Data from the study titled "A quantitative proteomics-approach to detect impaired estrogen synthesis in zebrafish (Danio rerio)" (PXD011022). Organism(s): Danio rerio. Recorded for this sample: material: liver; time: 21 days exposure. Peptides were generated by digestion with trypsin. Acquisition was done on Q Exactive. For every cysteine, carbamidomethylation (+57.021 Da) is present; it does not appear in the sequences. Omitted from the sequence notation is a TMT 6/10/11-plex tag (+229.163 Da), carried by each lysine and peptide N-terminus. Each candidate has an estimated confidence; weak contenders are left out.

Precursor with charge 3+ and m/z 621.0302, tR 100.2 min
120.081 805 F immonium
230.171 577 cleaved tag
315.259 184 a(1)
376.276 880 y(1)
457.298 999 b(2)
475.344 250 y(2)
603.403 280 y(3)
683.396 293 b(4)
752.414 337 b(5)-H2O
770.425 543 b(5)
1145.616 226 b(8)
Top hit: INPESIFDIQVK
Chance of being right: 0.99
Mods: only the fixed ones | Chemical formula: C80[13C]8H143N17[15N]2O24 | Monoisotopic mass: 1860.0762 Da | Explained intensity: 100% | Backbone bonds with an ion: 7 of 11 | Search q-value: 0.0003 | Source protein: Alpha-1,4 glucan phosphorylase (pygb, A4IG19) | Residues: 558-569 | Neutral mass: 1860.069 Da